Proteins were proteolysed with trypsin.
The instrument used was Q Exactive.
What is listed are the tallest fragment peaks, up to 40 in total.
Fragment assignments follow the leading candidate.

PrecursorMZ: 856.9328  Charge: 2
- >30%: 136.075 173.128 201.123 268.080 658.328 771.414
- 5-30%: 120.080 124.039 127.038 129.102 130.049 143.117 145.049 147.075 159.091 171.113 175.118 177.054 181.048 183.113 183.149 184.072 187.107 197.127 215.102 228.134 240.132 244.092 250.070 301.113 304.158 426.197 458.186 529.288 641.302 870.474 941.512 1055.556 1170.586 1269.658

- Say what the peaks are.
  * 304.158 = y2 +RE
* 658.328 = y5 +PAW
* 771.414 = y6 +L
* 870.474 = y7 +V
* 941.512 = y8 +A
* 1170.586 = y10 +DN
* 1269.658 = y11 +V
* 201.123 = b2 +SI
* 130.049 = y1-H2O
* 641.302 = y5-NH3
* 183.113 = b2-H2O
* 426.197 = b5-H2O
* 173.128 = a2
* 143.117 = internal AV-CO
* 171.113 = internal AV
* 187.107 = internal DV-CO
* 215.102 = internal DV
* 244.092 = internal AGD
* 301.113 = internal DNA
* 159.091 = Imm-W

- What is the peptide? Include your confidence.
  #1 SIAGDVDNAVLPAWRE (near certain, 99%)

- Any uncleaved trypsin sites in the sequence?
  The number of missed sites is 1: after R15.

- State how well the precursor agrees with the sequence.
  Calculated m/z: 856.9338; error: -1.1 ppm.

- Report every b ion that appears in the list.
  b2.

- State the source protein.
  FAD/FMN-containing isoamyl alcohol oxidase MreA (ABL_09770, A0A100ITM3), residues 449 to 464 (other genes whose proteins hold it: 1).